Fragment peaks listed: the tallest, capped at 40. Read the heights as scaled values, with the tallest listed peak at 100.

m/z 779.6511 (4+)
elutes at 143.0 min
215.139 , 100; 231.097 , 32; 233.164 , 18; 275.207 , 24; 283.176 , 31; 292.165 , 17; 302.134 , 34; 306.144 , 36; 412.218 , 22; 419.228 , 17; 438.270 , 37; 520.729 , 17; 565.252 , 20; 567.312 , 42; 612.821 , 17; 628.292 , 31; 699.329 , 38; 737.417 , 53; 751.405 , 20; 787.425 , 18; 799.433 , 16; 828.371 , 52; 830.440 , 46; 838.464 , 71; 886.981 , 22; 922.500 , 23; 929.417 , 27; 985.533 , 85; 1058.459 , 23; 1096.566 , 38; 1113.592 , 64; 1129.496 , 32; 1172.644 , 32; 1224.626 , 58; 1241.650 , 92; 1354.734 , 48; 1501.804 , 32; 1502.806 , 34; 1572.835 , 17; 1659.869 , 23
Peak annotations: 275.207: y2 +KK; 438.270: y3 +Y; 567.312: y4 +E; 737.417: y6 +GI; 838.464: y7 +T; 985.533: y8 +F; 1113.592: y9 +Q; 1241.650: y10 +Q; 1354.734: y11 +I; 1501.804: y12 +F; 751.405: y12++; 1572.835: y13 +A; 1659.869: y14 +S; 830.440: y14++; 886.981: y15++ +L; 922.500: y16++ +A; 215.139: b2 +LT; 1096.566: y9-NH3; 1224.626: y10-NH3; 612.821: y10-NH3++; 628.292: b12-NH3++; 231.097: int ET; 283.176: int PGK; 292.165: int YK; 302.134: int AET; 306.144: int SAF; 412.218: int PGKE; 419.228: int LSAF; 1502.806: y12 M+1
Suggested sequence: LTPGKESEAETEALSAFIQQFTGIEYKK - 0.99
PTMs: none
Molecular formula: C140H219N33O47
Calculated monoisotopic mass: 3114.5761 Da
Intensity explained: 80%
Cleavages seen: 15 of 27
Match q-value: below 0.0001
Observed mass: 3114.575 Da
Order taken from the database: L1-T2, P3-E12, G23-I24

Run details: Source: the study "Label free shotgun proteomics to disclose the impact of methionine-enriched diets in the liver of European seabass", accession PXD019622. The sample under study is from Dicentrarchus labrax. Sample conditions: material: liver; time: 85 days of feeding. The sample was digested using trypsin. Mass spectrometer used: Q Exactive.